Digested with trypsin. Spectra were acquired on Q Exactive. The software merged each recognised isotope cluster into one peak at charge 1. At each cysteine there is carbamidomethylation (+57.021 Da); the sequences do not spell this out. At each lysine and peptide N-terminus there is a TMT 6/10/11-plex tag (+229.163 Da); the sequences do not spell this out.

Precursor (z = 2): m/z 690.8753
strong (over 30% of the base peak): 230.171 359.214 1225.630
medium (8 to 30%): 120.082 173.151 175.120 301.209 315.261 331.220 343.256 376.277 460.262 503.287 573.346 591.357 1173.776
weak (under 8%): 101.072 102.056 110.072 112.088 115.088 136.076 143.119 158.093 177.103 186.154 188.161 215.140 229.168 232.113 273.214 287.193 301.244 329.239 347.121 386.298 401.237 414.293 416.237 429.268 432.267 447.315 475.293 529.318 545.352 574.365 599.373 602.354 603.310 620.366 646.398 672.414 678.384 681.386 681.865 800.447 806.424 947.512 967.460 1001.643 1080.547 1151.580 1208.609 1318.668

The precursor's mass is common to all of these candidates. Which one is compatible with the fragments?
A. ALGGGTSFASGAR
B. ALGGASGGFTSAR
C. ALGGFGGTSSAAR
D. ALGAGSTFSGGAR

B (ALGGASGGFTSAR). In terms of matched b and y ions, the counts are 5 for A, 8 for B, 5 for C and 6 for D.

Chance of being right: 0.99
Annotated peaks:
ion	m/z
Imm-R-NH3	112.088
Imm-F	120.082
y1-NH3	158.093
y1	175.120
tag ion	230.171
a1	273.214
b1	301.209
a2	386.298
b2	414.293
b5	599.373
precursor-H2O++	681.865
b8	800.447
b9	947.512
y11	967.460
y12	1080.547